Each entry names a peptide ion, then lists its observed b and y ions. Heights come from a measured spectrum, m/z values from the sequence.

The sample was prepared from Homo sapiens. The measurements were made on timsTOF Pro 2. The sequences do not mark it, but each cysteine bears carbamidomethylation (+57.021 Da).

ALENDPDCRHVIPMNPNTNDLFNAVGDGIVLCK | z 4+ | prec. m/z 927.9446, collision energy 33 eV
307.143: 327 y2
314.171: 59 b3
420.228: 410 y3
428.214: 78 b4
480.763: 255 y9²⁺
516.281: 204 y10²⁺
519.296: 248 y4
543.241: 46 b5
573.303: 202 y11²⁺
632.380: 183 y5
646.837: 257 y12²⁺
654.294: 99 b11²⁺
689.401: 270 y6
703.379: 161 y13²⁺
710.836: 235 b12²⁺
755.321: 55 b7
759.362: 150 b13²⁺
760.893: 103 y14²⁺
804.428: 203 y7
824.882: 90 b14²⁺
861.450: 999 y8
868.438: 61 y16²⁺
881.904: 104 b15²⁺
915.351: 11 b8
925.459: 92 y17²⁺
930.430: 123 b16²⁺
960.518: 430 y9
973.986: 130 y18²⁺
987.451: 140 b17²⁺
1031.555: 250 y10
1037.975: 108 b18²⁺
1094.997: 132 b19²⁺
1096.527: 148 y20²⁺
1145.054: 23 y21²⁺
1145.598: 229 y11
1152.510: 296 b20²⁺
1208.511: 22 b10
1209.052: 133 b21²⁺
1282.586: 94 b22²⁺
1292.667: 57 y12
1339.608: 140 b23²⁺
1375.126: 67 b24²⁺
1405.751: 60 y13
1424.661: 90 b25²⁺
1520.778: 46 y14
1539.196: 8 b28²⁺
1595.738: 45 b29²⁺
1634.821: 16 y15
1645.272: 56 b30²⁺

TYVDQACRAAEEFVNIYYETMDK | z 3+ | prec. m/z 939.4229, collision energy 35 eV
393.180: 299 y3
479.214: 333 b4
494.228: 258 y4
497.724: 413 b8²⁺
533.243: 362 b9²⁺
568.761: 316 b10²⁺
623.271: 204 y5
633.283: 301 b11²⁺
638.300: 393 y10²⁺
678.309: 244 b6
697.804: 999 b12²⁺
771.338: 362 b13²⁺
776.355: 215 y12²⁺
786.334: 279 y6
820.872: 313 b14²⁺
838.340: 267 b7
877.894: 204 b15²⁺
934.436: 290 b16²⁺
949.397: 812 y7
989.964: 241 y16²⁺
1015.967: 230 b17²⁺
1062.481: 270 y8
1097.499: 192 b18²⁺
1105.498: 276 y18²⁺
1136.515: 29 b10
1169.528: 195 y19²⁺
1176.524: 250 y9
1227.041: 172 y20²⁺
1265.558: 201 b11
1275.593: 158 y10
1276.575: 26 y21²⁺
1278.064: 212 b21²⁺
1394.600: 26 b12
1551.704: 29 y12

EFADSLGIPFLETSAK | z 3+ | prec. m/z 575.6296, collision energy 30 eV
406.230: 446 y4
446.742: 404 y8²⁺
535.272: 377 y5
648.356: 680 y6
663.298: 430 b6
720.320: 553 b7
795.425: 383 y7
833.404: 399 b8
892.477: 999 y8
1062.583: 489 y10

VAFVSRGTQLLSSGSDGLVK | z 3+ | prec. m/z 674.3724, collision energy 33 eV
318.181: 545 b3
416.287: 446 y4
417.250: 213 b4
473.759: 340 b9²⁺
481.761: 311 y10²⁺
504.282: 156 b5
530.301: 306 b10²⁺
602.333: 176 y12²⁺
618.346: 236 y6
630.359: 337 b12²⁺
660.383: 187 b6
673.875: 23 b13²⁺
675.367: 719 y7
762.399: 210 y8
802.934: 304 y16²⁺
803.415: 262 b16²⁺
818.452: 132 b8
849.431: 999 y9
852.468: 480 y17²⁺
888.468: 236 b18²⁺
926.002: 576 y18²⁺
946.510: 158 b9
961.521: 381 y19²⁺
962.515: 283 y10
1059.595: 413 b10
1075.599: 223 y11
1172.679: 70 b11
1361.727: 91 y14